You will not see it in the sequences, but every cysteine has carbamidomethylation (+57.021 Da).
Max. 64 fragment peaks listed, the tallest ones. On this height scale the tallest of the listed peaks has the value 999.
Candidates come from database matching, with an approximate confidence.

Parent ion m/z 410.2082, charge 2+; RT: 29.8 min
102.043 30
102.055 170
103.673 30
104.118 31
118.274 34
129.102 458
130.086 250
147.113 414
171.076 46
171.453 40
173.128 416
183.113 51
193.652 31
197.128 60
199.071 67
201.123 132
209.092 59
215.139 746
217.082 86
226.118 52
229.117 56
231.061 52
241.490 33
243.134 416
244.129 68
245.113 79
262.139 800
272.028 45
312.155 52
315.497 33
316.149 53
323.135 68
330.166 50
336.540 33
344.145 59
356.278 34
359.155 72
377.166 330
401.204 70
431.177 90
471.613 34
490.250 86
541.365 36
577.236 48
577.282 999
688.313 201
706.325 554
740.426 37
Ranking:
- IESLDDK (uncertain, 50%)
- IESIDDK (uncertain, 50%)
The sequence fits with Ile and with Leu.
Neutral mass: 818.402 Da
What each peak is under the best match:
577.28	y5
262.14	y2
215.14	a2
706.33	y6
129.10	y1-18
173.13	int SL-28
243.13	b2
147.11	y1
377.17	y3
130.09	y1-17
688.31	y6-18
102.06	Imm-E
201.12	int SL
431.18	int SLDD
217.08	int ES
490.25	y4
245.11	y2-17
359.16	y3-18
401.20	parent-18^2
244.13	y2-18
199.07	int ES-18
344.15	int LDD
229.12	int LD
316.15	int SLD
312.16	b3-18
231.06	int DD
183.11	int SL-18
330.17	b3

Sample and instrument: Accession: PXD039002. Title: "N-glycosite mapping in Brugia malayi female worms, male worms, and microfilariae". The sample originates from Brugia malayi. The sample: material: whole worms; time: adult male; treatment: PNGase F deglycosylation in 18O water; extract: total tryptic peptides (no enrichment). Digestion was done with trypsin. Note that the instrument was Q Exactive.